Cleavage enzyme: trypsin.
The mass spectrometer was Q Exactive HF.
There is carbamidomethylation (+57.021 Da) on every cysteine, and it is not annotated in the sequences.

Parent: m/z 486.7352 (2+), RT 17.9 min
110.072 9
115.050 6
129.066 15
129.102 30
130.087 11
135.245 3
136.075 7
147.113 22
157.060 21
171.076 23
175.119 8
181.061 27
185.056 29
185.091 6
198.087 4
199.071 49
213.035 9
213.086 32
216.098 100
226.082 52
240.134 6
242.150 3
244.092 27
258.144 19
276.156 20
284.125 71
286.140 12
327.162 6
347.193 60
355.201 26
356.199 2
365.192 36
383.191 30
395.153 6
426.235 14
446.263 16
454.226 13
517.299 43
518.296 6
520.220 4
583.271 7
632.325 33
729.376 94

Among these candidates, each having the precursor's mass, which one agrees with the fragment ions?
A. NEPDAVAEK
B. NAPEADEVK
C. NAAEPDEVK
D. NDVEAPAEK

A, NEPDAVAEK.

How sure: very strong
Peak identities:
a2: 216.098
y7: 729.376
internal PDA: 284.125
y3: 347.193
b2-H2O: 226.082
y5: 517.299
y7^2: 365.192
y6: 632.325
internal PD: 213.086
internal PDAV: 383.191
y1-H2O: 129.102
b2: 244.092
y1: 147.113
y2: 276.156
y2-H2O: 258.144
y4: 446.263
internal DAV: 286.140
y1-NH3: 130.087
internal PDAVAE: 583.271
internal PD-CO: 185.091
internal AVA: 242.150